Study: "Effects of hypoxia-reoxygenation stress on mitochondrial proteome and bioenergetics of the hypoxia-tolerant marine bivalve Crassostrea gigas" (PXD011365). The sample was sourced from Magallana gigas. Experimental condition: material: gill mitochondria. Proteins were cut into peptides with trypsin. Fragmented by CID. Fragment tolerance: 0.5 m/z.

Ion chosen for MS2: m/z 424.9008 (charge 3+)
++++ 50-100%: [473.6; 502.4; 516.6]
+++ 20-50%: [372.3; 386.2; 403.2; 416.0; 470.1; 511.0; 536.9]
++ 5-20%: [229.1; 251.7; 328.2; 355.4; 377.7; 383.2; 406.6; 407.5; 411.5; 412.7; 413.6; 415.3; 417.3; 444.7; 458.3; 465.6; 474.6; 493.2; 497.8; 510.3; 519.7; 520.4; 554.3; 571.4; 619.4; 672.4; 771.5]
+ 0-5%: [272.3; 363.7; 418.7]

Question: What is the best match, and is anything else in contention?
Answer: {"SLNKNDVVEVR": "95%"}

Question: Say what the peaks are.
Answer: 251.7 y4++; 386.2 b7++; 403.2 y3; 416.0 y7++; 502.4 y4; 536.9 y9++; 672.4 b6; 771.5 b7

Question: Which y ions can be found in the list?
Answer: y3, y4, y7 and y9.